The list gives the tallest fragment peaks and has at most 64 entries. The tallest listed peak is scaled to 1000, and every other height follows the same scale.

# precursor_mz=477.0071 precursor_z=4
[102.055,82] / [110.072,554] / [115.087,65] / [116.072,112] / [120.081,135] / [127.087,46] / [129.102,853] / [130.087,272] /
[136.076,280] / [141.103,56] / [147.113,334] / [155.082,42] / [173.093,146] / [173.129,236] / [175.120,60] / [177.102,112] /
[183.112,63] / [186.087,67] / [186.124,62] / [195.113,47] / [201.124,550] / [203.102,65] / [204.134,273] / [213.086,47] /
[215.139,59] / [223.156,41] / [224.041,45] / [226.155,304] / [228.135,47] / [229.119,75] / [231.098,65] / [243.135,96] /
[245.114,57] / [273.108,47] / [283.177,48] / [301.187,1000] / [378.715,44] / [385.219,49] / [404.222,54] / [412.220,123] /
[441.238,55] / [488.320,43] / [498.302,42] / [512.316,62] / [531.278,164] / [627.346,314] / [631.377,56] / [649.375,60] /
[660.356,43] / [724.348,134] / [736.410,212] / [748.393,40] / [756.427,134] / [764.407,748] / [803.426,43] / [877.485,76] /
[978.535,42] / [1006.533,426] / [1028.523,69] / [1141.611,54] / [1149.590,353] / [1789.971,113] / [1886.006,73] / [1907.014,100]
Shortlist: {"DIRIEHIEE[Methyl]PKTEPGK": 0.75, "DIRIEHIE[Methyl]EPKTEPGK": 0.10}
The fragments leave the site open.
Source protein: (R,R)-butanediol dehydrogenase (bdhA, O34788)
Residues: 11-26
What each peak is (best match):
102.055 imm E
110.072 imm H
127.087 internal PG-CO
129.102 y1-H2O
130.087 y1-NH3
147.113 y1
155.082 internal PG
186.124 y2-H2O
201.124 a2
203.102 internal TE-CO
204.134 y2
213.086 internal TE-H2O
215.139 internal IE-CO
226.155 internal PK
229.119 b2
231.098 internal TE
243.135 internal IE
245.114 internal EE[Methyl]-CO
273.108 internal EE[Methyl]
283.177 y3-H2O
301.187 y3
378.715 y7++
385.219 b3
412.220 y4-H2O
441.238 y8-H2O++
498.302 b4
512.316 internal IRIE
531.278 y5
627.346 b5
736.410 a6
756.427 y7
764.407 b6
877.485 b7
978.535 a8
1006.533 b8
1028.523 y9
1141.611 y10
1149.590 b9
1789.971 y15

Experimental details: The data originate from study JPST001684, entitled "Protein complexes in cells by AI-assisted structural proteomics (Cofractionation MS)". The biological source of the sample is Bacillus subtilis subsp. subtilis str. 168. Sample details: strain: 168. For digestion, trypsin was used. Instrument for these spectra: Q Exactive.